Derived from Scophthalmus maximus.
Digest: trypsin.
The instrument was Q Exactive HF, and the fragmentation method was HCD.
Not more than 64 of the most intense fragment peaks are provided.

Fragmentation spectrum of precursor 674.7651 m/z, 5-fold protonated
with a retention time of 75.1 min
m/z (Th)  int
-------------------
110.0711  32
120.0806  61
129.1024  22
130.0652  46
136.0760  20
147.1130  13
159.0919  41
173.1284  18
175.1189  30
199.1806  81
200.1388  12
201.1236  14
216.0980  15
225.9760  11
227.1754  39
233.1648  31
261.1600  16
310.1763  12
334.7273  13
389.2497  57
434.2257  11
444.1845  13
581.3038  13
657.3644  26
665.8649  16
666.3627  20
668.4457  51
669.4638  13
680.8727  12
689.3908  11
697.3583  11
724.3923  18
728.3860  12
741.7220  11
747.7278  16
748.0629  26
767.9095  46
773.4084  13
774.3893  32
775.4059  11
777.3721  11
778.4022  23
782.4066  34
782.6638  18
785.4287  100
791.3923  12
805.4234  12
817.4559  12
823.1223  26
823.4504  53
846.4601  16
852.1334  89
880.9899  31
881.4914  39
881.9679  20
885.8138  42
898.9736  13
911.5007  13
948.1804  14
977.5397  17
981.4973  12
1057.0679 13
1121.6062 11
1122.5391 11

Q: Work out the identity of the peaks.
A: y1 +K at 147.11, y2 +Y at 310.18, y7 at 911.50, y11 2+ at 680.87, y12 2+ +S at 724.39, y13 2+ +S at 767.91, y15 2+ +LL at 880.99, y17 3+ +HV at 666.36, y19 3+ +ED at 747.73, y20 3+ +L at 785.43, y21 3+ +L at 823.12, y22 3+ +S at 852.13, y23 3+ +T at 885.81, b2 +LI at 227.18, b14 2+ at 805.42, y1-H2O at 129.10, b6-H2O at 697.36, a2 at 199.18, int(SL-CO) at 173.13, int(SL) at 201.12, int(QS) at 216.10, imm(H) at 110.07, imm(Y) at 136.08, imm(W) at 159.09, y19 3+ M+1 at 748.06, y21 3+ M+1 at 823.45, y15 2+ M+1 at 881.49

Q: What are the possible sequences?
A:
1) LIQSSWTSLLEDHVLLSSAQLHHLLTHYK (0.99)